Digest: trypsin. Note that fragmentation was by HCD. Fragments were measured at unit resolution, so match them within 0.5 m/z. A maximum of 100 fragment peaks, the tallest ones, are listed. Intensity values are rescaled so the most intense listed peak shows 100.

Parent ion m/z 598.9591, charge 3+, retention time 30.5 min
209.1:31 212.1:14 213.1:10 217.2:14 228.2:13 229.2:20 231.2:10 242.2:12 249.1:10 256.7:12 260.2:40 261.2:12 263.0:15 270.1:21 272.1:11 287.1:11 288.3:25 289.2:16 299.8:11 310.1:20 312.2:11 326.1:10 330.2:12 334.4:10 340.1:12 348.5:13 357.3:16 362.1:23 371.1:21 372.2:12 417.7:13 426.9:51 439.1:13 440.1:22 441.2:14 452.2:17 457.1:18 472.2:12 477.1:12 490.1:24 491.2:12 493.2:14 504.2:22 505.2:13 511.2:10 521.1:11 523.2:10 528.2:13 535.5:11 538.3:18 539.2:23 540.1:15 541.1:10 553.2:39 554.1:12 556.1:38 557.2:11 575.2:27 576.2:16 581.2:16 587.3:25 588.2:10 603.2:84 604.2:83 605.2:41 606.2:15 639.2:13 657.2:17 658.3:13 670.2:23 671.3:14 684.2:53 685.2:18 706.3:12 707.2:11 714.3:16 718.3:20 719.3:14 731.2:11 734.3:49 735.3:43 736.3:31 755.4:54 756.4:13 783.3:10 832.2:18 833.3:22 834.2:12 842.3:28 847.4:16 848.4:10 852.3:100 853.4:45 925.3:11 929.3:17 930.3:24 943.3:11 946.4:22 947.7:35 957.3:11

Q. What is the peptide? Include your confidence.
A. AHTFVTGQTPAMTYNR (99%)

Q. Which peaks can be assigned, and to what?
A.
209.1,b2
229.2,b4(2+)
310.1,b3
426.9,y7(2+)
439.1,b4-H2O
452.2,y3
457.1,b4
472.2,b9(2+)
477.1,y8(2+)
553.2,y4
554.1,y4+i
556.1,b5 or b11(2+)
657.2,b6
684.2,y5
685.2,y5+i
714.3,b7
755.4,y6
756.4,y6+i
842.3,b8
852.3,y7
853.4,y7+i
943.3,b9

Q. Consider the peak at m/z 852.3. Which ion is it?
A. The ion observed at m/z 852.3 is y7. It represents the last 7 residues (PAMTYNR), charge 1+.

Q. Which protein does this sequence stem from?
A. Glutathione-independent formaldehyde dehydrogenase (yycR, Q45604), residues 342 to 357.